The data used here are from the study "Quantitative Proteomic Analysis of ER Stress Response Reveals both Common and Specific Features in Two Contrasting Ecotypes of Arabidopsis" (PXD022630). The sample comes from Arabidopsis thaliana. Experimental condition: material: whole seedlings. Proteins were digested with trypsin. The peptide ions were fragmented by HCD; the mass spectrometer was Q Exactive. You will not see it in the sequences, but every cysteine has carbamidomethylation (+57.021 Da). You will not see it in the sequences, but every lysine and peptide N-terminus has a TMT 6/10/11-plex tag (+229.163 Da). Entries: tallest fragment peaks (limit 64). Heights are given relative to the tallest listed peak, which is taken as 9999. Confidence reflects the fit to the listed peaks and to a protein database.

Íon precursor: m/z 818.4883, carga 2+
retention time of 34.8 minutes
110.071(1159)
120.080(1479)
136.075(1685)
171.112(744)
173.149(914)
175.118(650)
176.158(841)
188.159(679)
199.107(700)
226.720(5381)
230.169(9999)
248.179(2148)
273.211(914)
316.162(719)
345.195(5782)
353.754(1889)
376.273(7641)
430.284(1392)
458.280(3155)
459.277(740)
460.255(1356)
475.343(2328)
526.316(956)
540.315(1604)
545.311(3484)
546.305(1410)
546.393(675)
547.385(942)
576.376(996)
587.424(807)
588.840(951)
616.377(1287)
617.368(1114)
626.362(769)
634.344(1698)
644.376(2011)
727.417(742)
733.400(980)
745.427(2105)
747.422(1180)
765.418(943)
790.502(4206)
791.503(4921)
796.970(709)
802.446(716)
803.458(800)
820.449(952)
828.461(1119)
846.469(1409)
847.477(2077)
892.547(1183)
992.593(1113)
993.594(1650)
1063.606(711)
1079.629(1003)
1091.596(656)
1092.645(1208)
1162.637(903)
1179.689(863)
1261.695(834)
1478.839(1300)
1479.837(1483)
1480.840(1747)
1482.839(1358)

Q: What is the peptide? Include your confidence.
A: DISVTTPFAVK
Certainty: very high, 99%
Runners-up: none

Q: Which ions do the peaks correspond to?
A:
* 120.080 = imm(F)
* 230.169 = whole tag
* 316.162 = internal PFA
* 345.195 = b1
* 376.273 = y1
* 430.284 = a2
* 458.280 = b2
* 459.277 = b2 iso1
* 475.343 = y2
* 545.311 = b3
* 616.377 = a4
* 626.362 = b4-H2O
* 644.376 = b4
* 727.417 = b5-H2O
* 745.427 = b5
* 790.502 = y5
* 828.461 = b6-H2O
* 846.469 = b6
* 992.593 = y7

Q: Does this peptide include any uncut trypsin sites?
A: There are none.

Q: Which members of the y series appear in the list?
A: y1, y2, y5 and y7.

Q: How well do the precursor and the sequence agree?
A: The m/z calculates to 818.4897, so the error is -1.7 ppm.

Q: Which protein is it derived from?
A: Dolichyl-diphosphooligosaccharide--protein glycosyltransferase subunit 1A (OST1A, Q9SFX3), residues 379 to 389 (other genes whose proteins hold it: 2).